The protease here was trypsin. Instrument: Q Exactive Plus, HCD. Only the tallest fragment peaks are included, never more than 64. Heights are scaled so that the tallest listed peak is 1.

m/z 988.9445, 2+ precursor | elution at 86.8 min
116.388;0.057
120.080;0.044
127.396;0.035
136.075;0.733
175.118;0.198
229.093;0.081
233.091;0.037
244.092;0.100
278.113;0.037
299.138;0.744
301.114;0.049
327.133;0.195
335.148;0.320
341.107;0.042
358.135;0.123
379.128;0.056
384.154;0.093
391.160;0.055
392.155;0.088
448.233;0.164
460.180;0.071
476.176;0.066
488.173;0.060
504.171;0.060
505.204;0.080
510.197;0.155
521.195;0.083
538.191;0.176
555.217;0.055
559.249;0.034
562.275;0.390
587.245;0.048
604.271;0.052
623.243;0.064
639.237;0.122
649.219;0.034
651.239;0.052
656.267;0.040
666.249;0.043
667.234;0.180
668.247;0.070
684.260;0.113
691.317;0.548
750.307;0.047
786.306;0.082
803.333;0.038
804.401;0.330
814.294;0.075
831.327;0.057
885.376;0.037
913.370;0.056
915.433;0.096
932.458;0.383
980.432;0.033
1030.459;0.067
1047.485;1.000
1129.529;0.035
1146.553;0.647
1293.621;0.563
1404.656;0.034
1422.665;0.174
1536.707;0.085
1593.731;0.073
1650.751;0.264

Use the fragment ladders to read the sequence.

The 2+ precursor at m/z 988.9445 corresponds to a neutral mass of 1975.874 Da.

The y ladder begins at 19.018 (water plus a proton) and is read from the C-terminus:
y1 175.118: +156.100 = R
y2 335.148: +160.030 = C(+57.02)
y3 448.233: +113.085 = L/I
y4 562.275: +114.042 = N
y5 691.317: +129.042 = E
y6 804.401: +113.084 = L/I
y7 932.458: +128.057 = Q
y8 1047.485: +115.027 = D
y9 1146.553: +99.068 = V
y10 1293.621: +147.068 = F
y11 1422.665: +129.044 = E
y12 1536.707: +114.042 = N
y13 1593.731: +57.024 = G
y14 1650.751: +57.020 = G
What remains between the final y ion and the whole peptide (MH+)? 326.13 = tentatively Y + Y

b-ion series, N-terminus onward, starting at 1.007 (a proton):
b2 327.133: +326.126 = tentatively Y + Y
b3 384.154: +57.021 = G
b5 555.217: +171.063 = a gap consistent with G + N
b6 684.260: +129.043 = E
b7 831.327: +147.067 = F

These singly charged ions give only part of the sequence: [326.126]GGNEFVDQLENLC[+57.0215]R. Read L as L or I.

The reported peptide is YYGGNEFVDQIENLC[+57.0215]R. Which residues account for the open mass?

YY accounts for the 326.126 gap (calc. 326.127).
Whole peptide: calculated 1975.873 Da, measured 1975.874.

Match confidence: 99%
Explained peaks:
ion	m/z
y(8)	1047.485
a(2)	299.138
Y immonium	136.075
y(9)	1146.553
y(10)	1293.621
y(5)	691.317
y(4)	562.275
y(7)	932.458
y(6)	804.401
y(2)	335.148
y(14)	1650.751
y(1)	175.118
b(2)	327.133
b(6)-NH3	667.234
b(5)-NH3	538.191
y(11)	1422.665
y(3)	448.233
int(GGNE)	358.135
b(6)	684.260
int(NE)	244.092
y(7)-NH3	915.433
b(3)	384.154
int(YGGN)	392.155
y(12)	1536.707
int(GGN)	229.093
b(7)-NH3	814.294
y(13)	1593.731
y(8)-NH3	1030.459
b(7)	831.327
b(8)-NH3	913.370
int(NEF)	391.160
b(5)	555.217
int(GNE)	301.114
F immonium	120.080
b(6)-H2O	666.249
a(6)	656.267
a(7)	803.333
int(YGG)	278.113
y(9)-NH3	1129.529
y(11)-H2O	1404.656
p-NH3^2	980.432